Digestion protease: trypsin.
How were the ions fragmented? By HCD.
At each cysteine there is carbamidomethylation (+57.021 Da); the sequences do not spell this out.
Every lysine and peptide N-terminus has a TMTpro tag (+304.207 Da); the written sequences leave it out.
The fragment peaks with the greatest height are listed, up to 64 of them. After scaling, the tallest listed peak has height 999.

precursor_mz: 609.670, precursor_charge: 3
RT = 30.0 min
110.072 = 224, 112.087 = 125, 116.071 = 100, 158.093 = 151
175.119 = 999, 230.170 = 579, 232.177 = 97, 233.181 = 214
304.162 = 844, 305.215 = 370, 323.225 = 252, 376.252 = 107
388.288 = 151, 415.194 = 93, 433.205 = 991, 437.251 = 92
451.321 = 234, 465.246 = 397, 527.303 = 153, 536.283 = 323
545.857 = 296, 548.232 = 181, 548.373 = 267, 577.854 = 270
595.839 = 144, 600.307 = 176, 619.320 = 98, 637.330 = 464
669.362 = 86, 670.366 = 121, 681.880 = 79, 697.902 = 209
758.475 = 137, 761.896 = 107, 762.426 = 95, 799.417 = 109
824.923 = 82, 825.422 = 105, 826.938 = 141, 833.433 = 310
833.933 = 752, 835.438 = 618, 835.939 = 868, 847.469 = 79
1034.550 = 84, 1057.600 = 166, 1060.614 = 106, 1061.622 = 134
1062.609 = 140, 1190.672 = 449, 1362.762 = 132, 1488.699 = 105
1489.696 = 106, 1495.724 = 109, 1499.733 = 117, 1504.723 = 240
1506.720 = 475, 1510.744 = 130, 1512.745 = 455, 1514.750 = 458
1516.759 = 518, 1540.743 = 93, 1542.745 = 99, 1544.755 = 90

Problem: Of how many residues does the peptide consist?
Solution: Residues: 10.

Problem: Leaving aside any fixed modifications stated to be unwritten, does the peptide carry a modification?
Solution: The answer is no.

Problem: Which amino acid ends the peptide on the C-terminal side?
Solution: Arginine, R.

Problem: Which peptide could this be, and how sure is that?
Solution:
* CATPLKDEER (near certain, 99%)

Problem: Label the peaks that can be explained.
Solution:
175.119  y1
304.162  y2
433.205  y3
548.232  y4
1190.672  y7
595.839  y7^2+
1362.762  y9
681.880  y9^2+
465.246  b1
536.283  b2
637.330  b3
847.469  b5
697.902  b7^2+
762.426  b8^2+
826.938  b9^2+
158.093  y1-NH3
415.194  y3-H2O
619.320  b3-H2O
437.251  a1
758.475  int PLKD
112.087  R-NH3 immonium
305.215  intact tag

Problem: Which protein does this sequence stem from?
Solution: Transformation/transcription domain-associated protein (TRRAP, Q9Y4A5, Homo sapiens), residues 1217 to 1226.

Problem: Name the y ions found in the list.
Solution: y1, y2, y3, y4, y7 and y9.

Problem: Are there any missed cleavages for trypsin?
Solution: 1, namely after K6.

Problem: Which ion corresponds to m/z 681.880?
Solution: The ion y9^2+ accounts for m/z 681.880: the last 9 residues (ATPLKDEER), charge 2+.